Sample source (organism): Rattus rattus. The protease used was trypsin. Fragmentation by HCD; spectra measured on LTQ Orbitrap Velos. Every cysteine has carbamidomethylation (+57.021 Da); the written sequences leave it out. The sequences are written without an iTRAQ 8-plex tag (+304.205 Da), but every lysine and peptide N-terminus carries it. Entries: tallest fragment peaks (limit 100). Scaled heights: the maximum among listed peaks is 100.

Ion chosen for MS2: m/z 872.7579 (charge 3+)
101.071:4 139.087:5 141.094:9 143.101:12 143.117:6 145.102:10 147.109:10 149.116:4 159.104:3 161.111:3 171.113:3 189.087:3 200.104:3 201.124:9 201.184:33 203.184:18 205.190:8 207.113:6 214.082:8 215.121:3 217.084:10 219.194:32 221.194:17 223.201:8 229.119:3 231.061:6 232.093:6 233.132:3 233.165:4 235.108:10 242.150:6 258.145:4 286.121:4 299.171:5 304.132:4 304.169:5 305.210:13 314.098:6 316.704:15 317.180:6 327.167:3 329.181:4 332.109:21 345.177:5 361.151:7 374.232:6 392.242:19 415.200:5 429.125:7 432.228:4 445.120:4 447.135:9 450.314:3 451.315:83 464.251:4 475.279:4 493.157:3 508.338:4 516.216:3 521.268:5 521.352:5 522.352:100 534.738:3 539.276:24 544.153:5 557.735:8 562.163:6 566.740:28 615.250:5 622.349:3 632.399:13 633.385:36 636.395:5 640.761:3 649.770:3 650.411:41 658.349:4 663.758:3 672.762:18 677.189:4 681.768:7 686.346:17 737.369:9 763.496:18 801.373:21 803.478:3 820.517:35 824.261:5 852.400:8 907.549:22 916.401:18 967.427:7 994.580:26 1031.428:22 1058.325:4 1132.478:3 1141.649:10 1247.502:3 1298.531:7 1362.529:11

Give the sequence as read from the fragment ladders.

For the precursor at m/z 872.7579 in charge state 3+, the neutral mass is 2615.252 Da.

The y series goes from the C-terminus, and its starting value is water plus a proton (19.018):
y1 451.315: +432.297 = K(+304.21)
y2 522.352: +71.037 = A
y3 650.411: +128.059 = Q
y4 763.496: +113.085 = L/I
y5 820.517: +57.021 = G
y6 907.549: +87.032 = S
y7 994.580: +87.031 = S
y8 1141.649: +147.069 = F
From: last y ion; to: whole peptide (MH+); difference: 1474.61 = an open gap

With a proton (1.007) as the starting point, the b ladder from the N-terminus reads:
b1 392.242: +391.235 = S with the terminal +304.21
b2 539.276: +147.034 = M(+15.99)
b3 686.346: +147.070 = F
b4 801.373: +115.027 = D
b5 916.401: +115.028 = D
b6 1031.428: +115.027 = D
b7 1132.478: +101.050 = T
b8 1247.502: +115.024 = D
b9 1362.529: +115.027 = D

The complement of y 1141.649 lies 113.09 from b 1362.529: L/I

The matched peptide is SM[+15.9949]FDDDTDDIFSSGLQAK, calculated mass 2615.252 Da. Telling L from I takes more than these masses.

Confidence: very high, 99%
Ion assignments: 451.315 -> y1+ | 522.352 -> y2+ | 650.411 -> y3+ | 763.496 -> y4+ | 820.517 -> y5+ | 907.549 -> y6+ | 994.580 -> y7+ | 1141.649 -> y8+ | 392.242 -> b1+ | 539.276 -> b2+ | 686.346 -> b3+ | 801.373 -> b4+ | 916.401 -> b5+ | 1031.428 -> b6+ | 1132.478 -> b7+ | 1247.502 -> b8+ | 1362.529 -> b9+ | 632.399 -> y3-H2O+ | 633.385 -> y3-NH3+ | 475.279 -> b2-CH4SO+ | 521.268 -> b2-H2O+ | 622.349 -> b3-CH4SO+ | 737.369 -> b4-CH4SO+ | 852.400 -> b5-CH4SO+ | 967.427 -> b6-CH4SO+ | 1298.531 -> b9-CH4SO+ | 658.349 -> a3+ | 143.117 -> internal GL-CO | 171.113 -> internal GL | 189.087 -> internal DT-CO | 200.104 -> internal QA | 201.124 -> internal DI-CO | 207.113 -> internal FS-CO | 214.082 -> internal SSG-H2O | 217.084 -> internal DT | 229.119 -> internal DI | 231.061 -> internal DD | 232.093 -> internal SSG | 235.108 -> internal FS | 242.150 -> internal LQ | 258.145 -> internal SGL | 299.171 -> internal GLQ | 314.098 -> internal DDT-H2O | 332.109 -> internal DDT | 345.177 -> internal SSGL | 447.135 -> internal DDDT | 493.157 -> internal FDDD | 101.071 -> Imm-Q | 305.210 -> cleaved tag